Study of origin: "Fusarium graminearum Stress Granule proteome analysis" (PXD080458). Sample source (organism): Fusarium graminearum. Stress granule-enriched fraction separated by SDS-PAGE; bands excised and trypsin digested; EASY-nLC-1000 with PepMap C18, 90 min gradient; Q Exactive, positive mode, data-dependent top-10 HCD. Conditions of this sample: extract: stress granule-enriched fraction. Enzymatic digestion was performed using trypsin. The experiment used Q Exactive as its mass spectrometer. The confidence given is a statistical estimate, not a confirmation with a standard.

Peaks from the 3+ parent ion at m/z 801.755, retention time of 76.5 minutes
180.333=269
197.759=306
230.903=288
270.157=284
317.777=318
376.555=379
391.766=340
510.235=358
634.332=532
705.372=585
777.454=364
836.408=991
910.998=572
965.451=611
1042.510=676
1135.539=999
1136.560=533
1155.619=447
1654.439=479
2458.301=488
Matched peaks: 634.332 -> y5 | 705.372 -> y6 | 836.408 -> y7 | 965.451 -> y8 | 1135.539 -> y10 | 1042.510 -> b11 | 1155.619 -> b12
Best hit: VPETMTVIGGGIIGLEMASVWSR, 90%
Molecular formula: C106H175N27O32S2
Monoisotopic mass: 2402.2338 Da
Intensity explained: 49%
Backbone bonds with an ion: 7 of 22
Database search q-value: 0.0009
Protein match: Dihydrolipoyl dehydrogenase (FUG_LOCUS350151, A0A4V6J6T5)